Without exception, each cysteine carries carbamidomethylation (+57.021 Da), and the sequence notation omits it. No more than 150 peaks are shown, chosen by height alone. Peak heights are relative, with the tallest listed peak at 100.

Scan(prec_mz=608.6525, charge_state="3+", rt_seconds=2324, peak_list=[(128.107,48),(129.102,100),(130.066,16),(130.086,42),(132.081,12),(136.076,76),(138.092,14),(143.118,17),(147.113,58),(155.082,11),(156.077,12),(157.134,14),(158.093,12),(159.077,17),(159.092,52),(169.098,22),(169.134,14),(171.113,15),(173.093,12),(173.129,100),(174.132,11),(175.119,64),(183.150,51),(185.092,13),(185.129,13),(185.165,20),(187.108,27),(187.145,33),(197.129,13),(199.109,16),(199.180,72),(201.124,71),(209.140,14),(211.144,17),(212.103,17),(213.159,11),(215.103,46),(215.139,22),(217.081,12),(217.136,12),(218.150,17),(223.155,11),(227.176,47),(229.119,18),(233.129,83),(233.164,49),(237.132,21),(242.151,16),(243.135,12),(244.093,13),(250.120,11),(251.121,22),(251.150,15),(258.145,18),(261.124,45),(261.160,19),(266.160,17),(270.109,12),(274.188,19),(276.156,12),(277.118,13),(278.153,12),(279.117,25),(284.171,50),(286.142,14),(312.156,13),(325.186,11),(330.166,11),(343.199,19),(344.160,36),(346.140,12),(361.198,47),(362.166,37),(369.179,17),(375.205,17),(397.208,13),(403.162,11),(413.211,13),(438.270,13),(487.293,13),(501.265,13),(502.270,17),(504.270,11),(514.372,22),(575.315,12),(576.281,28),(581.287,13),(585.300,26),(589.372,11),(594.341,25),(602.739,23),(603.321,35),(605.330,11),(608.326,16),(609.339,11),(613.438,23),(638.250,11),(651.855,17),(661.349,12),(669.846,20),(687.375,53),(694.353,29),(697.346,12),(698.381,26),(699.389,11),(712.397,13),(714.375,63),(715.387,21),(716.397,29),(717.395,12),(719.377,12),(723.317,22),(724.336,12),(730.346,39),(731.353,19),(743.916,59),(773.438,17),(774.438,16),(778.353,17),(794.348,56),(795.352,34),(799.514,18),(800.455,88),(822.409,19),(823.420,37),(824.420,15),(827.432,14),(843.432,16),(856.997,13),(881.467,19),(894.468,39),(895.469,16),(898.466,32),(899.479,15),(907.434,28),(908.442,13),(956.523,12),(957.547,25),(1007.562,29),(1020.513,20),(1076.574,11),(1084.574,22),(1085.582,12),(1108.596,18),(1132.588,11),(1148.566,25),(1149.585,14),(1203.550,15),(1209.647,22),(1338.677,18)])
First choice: VDATVETTLAEKYEVR [0.99]
Modified residues: none
Elemental formula: C79H130N20O29
Mass error: +2.4 ppm
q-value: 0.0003
Organism: Trichuris suis
Stretches of unproven order: V1-D2, E11-E14
Assigned peaks: 175.119 y(1), 274.188 y(2), 823.420 y(6), 894.468 y(7), 1007.562 y(8), 1108.596 y(9), 1209.647 y(10), 605.330 y(10)²⁺, 1338.677 y(11), 669.846 y(11)²⁺, 719.377 y(12)²⁺, 215.103 b(2), 286.142 b(3), 158.093 y(1)-NH3, 369.179 b(4)-H2O, 187.108 a(2), 258.145 a(3), 136.076 imm Y, 824.420 y(6) iso1, 895.469 y(7) iso1
Likely interfering peptide: VTPYTLGALIAM(+15.99)YEHK, 3+, precursor 608.32. Ions: 147.113 y(1), 201.124 b(2), 284.171 y(2), 413.211 y(3), 576.281 y(4), 723.317 y(5), 794.348 y(6), 907.434 y(7), 1020.513 y(8)

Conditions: Source organism: Trichuris suis. SDS-PAGE band excised, reduced, alkylated, in-gel trypsin digestion; nano-LC on Acclaim PepMap C18 (25 cm) with acetonitrile/formic acid gradient; Q Exactive HF Orbitrap, positive mode, top-10 HCD data-dependent acquisition. The sample was digested using trypsin.